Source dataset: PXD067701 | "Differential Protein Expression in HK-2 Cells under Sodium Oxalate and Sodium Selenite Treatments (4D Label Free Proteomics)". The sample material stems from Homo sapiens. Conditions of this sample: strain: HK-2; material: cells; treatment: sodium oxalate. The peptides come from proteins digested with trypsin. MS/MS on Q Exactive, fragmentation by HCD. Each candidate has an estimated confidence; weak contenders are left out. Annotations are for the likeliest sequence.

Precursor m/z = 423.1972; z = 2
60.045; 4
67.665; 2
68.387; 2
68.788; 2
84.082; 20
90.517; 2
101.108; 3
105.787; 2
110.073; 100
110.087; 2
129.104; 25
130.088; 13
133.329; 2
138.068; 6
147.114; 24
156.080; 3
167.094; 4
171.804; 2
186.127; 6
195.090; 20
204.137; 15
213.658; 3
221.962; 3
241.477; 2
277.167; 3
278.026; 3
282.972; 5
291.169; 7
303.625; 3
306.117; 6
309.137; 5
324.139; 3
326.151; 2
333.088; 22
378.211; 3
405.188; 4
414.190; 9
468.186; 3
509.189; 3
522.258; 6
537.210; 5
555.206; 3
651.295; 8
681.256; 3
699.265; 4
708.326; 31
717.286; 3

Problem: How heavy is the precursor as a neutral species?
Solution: 844.380 Da = 2 × (m/z − 1.00728).

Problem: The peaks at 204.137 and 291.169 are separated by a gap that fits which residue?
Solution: The gap comes to 87.032. The residue that fits is serine (S), residue mass 87.032.

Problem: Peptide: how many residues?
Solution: Residue count: 9.

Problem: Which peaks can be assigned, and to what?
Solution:
60.05  imm(S)
84.08  imm(K-NH3)
101.11  imm(K)
110.07  imm(H)
129.10  y1-H2O
130.09  y1-NH3
147.11  y1
167.09  a2
186.13  y2-H2O
195.09  b2
204.14  y2
291.17  y3
306.12  b3-H2O
324.14  b3
326.15  y7 2+
414.19  p-H2O 2+
468.19  b5
522.26  y6
537.21  b6-H2O
555.21  b6
651.30  y7
681.26  b8-H2O
699.27  b8
708.33  y8

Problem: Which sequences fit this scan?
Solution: HGEGSSSGK
How sure: firm

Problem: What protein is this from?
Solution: Small ribosomal subunit protein eS1 (RPS3A, P61247), residues 232 to 240.

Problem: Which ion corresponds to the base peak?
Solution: The peak at m/z 110.073 is assigned to imm(H), which represents the immonium ion of histidine.

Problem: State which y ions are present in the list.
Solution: y1, y2, y3, y6, y7 and y8.

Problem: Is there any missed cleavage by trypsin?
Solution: Zero missed sites.